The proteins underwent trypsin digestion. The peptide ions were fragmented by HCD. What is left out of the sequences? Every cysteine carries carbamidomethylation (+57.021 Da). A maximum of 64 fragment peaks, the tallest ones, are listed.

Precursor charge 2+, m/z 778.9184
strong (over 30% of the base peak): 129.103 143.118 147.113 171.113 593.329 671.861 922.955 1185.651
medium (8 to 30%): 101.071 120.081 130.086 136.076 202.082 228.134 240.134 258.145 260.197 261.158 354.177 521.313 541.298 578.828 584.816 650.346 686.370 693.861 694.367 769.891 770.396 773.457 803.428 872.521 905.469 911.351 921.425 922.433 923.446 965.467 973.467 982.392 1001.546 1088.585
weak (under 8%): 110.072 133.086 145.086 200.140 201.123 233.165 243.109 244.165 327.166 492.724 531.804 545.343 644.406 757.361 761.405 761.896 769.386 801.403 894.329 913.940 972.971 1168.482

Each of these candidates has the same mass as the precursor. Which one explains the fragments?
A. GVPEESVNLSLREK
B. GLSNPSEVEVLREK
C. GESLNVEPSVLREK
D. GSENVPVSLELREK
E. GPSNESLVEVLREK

Candidate B. The matched b and y ions number 2 for A, 12 for B, 3 for C, 2 for D and 5 for E.

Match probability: 99%
Assignments: 129.103 (y1-H2O) | 130.086 (y1-NH3) | 143.118 (a2) | 147.113 (y1) | 171.113 (b2) | 201.123 (int LS) | 202.082 (int SN) | 240.134 (b3-H2O) | 258.145 (b3) | 354.177 (b4-H2O) | 545.343 (y4) | 584.816 (y10-NH3(2+)) | 593.329 (y10(2+)) | 644.406 (y5) | 650.346 (y11(2+)) | 693.861 (y12(2+)) | 694.367 (y12(2+) M+1) | 770.396 (precursor-NH3(2+)) | 773.457 (y6) | 872.521 (y7) | 1088.585 (y9) | 1185.651 (y10)